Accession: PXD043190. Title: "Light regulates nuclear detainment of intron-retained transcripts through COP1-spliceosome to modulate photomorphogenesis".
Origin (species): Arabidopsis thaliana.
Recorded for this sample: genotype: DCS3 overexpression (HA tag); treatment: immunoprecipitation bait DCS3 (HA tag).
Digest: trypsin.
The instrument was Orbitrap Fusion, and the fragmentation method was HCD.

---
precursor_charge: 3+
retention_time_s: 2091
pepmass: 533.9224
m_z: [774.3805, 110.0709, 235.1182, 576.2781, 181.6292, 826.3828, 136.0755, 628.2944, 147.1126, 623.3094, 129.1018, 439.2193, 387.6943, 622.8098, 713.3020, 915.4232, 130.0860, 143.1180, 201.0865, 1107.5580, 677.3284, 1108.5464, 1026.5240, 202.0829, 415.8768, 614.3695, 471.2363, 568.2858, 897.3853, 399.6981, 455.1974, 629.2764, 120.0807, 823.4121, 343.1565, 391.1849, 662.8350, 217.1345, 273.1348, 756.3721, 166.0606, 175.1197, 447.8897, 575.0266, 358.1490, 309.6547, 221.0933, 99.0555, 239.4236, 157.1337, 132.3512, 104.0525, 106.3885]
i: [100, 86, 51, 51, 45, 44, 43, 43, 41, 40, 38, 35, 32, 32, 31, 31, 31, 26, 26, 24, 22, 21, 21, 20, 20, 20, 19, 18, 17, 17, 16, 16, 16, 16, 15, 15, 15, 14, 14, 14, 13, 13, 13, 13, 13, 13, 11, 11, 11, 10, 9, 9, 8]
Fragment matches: immonium H = 110.0709, y1-18 = 129.1018, y1-17 = 130.0860, immonium Y = 136.0755, y1 = 147.1126, SN internal = 202.0829, GY internal = 221.0933, PH internal = 235.1182, HGY internal = 358.1490, y6^2 = 387.6943, y3 = 439.2193, y11^3 = 447.8897, HGYL internal = 471.2363, PHGYL internal = 568.2858, y4 = 576.2781, y10^2 = 622.8098, y10^2 13C = 623.3094, y5 = 677.3284, b7 = 713.3020, y6-18 = 756.3721, y6 = 774.3805, b8 = 826.3828, y9 = 1107.5580
Leading candidate: GSNPHGYLPTHYEK (99%)
Formula: C72H102N20O22; Precursor neutral mass: 1598.745 Da; Termini: one end was not made by the enzyme